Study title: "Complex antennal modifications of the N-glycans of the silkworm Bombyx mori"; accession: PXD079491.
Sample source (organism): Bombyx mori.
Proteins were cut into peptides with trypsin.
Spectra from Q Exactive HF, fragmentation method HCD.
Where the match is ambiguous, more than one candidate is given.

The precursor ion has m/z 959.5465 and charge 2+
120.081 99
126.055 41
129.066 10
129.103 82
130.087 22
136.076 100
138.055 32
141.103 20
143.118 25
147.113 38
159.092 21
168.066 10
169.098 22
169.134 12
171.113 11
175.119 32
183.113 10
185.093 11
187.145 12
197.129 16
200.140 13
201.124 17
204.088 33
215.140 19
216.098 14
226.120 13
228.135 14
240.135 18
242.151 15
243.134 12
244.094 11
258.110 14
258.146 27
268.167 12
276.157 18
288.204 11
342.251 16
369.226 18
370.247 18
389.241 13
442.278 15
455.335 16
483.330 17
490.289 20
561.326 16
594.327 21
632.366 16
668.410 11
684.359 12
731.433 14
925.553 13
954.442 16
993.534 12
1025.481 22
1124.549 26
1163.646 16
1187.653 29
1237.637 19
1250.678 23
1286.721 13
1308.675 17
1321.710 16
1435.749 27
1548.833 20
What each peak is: 120.081 (imm. F) | 129.066 (int AG) | 129.103 (y1-H2O) | 130.087 (y1-NH3) | 143.118 (int GI-CO) | 147.113 (y1) | 171.113 (int GI) | 183.113 (b2-NH3) | 187.145 (int TI-CO) | 197.129 (int TI-H2O) | 200.140 (b2) | 215.140 (int TI) | 216.098 (int ASG) | 228.135 (int IN) | 240.135 (b3-NH3) | 242.151 (int AGI) | 243.134 (int IE) | 258.146 (y2-H2O) | 276.157 (y2) | 342.251 (a4) | 370.247 (b4) | 389.241 (y3) | 455.335 (a5) | 483.330 (b5) | 490.289 (y4) | 561.326 (y5) | 594.327 (b12 2+) | 632.366 (y6) | 668.410 (b7) | 731.433 (y7) | 925.553 (b10) | 993.534 (y9) | 1163.646 (y11) | 1187.653 (b12) | 1250.678 (y12) | 1286.721 (b13) | 1321.710 (y13) | 1435.749 (y14) | 1548.833 (y15)
Proposed peptides: {"KAGIINASGLFDVAATIEK": "confident, 99%"}
Modified residues: none; Formula: C86H144N22O27; Bonds covered: 14 of 18; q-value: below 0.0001; Order not shown by the fragments: K1-A2, G3-I4, G9-L10, F11-D12